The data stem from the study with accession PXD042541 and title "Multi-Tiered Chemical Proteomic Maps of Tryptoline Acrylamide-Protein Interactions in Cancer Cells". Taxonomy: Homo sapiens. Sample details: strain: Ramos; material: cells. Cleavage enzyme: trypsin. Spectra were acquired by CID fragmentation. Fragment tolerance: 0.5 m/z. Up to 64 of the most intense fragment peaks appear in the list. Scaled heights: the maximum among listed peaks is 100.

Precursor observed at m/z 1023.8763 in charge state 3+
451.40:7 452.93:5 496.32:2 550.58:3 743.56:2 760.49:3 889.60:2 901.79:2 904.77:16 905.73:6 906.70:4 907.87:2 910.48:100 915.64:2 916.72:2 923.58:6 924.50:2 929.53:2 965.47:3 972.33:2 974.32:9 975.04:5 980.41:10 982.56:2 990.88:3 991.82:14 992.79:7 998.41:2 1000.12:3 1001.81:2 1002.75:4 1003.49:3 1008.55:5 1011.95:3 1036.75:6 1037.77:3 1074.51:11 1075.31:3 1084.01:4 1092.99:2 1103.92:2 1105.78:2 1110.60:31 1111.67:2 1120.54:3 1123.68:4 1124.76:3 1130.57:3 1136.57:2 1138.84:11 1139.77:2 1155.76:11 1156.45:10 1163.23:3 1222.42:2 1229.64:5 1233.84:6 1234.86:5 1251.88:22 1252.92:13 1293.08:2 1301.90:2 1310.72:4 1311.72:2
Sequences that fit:
1. NEQQLFYISQPGSSVVTSLSPGEAVK[+304.2071] (prob. 90%)
Modified residues: a TMTpro tag on K26
Formula: C130[13C]7H218N32[15N]2O45
Calculated monoisotopic mass: 3068.5991 Da
Matched intensity: 56%
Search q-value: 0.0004
Protein match: Double-strand break repair protein MRE11 (MRE11, P49959)
Position in protein: 256-281
Precursor neutral mass: 3068.607 Da
Order not shown by the fragments: N1-F6, P11-V16, T17-L19, P21-A24, V25-K26
Annotation:
- y2, 550.58
- b6-NH3, 743.56
- b6, 760.49
- b16^2+, 889.60
- y6, 904.77
- y6 isotope, 905.73
- y16^2+, 910.48
- b7, 923.58
- b7 isotope, 924.50
- y17^2+, 974.32
- y7, 991.82
- y7 isotope, 992.79
- b8, 1036.75
- b8 isotope, 1037.77
- y19^2+, 1074.51
- b9-H2O, 1105.78
- b9, 1123.68
- b9 isotope, 1124.76
- y20^2+, 1155.76
- b10-H2O, 1233.84
- b10 or b24-H2O^2+, 1251.88
- y10, 1293.08